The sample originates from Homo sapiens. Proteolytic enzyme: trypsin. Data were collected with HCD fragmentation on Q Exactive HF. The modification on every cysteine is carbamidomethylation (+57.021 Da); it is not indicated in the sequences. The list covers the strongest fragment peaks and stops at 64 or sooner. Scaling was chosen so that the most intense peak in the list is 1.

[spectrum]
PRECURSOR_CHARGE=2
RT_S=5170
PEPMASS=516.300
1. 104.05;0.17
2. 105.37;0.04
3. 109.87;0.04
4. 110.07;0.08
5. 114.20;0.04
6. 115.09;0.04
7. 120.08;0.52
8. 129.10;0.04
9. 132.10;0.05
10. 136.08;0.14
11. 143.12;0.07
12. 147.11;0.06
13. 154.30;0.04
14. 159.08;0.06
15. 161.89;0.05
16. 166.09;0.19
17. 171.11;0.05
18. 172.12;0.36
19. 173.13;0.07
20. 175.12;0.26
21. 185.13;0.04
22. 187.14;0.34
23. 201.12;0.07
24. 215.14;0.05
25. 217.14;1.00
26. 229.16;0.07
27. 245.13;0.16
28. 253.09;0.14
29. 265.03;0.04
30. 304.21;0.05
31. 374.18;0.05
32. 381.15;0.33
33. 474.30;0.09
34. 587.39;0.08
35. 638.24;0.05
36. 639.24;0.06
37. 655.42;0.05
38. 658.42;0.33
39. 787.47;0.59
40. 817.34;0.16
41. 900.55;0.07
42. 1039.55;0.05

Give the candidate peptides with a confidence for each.
MIEAISLVR (confident, 99%)

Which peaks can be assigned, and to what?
{"104.05": "imm(M)", "173.13": "int. IS-CO", "175.12": "y1", "185.13": "int. AI", "201.12": "int. IS", "217.14": "a2", "245.13": "b2", "374.18": "b3", "474.30": "y4", "587.39": "y5", "658.42": "y6", "787.47": "y7", "900.55": "y8"}

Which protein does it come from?
Adenylate cyclase type 5 (ADCY5, O95622), residues 544 to 552 (not unique: other genes encoding it, 1).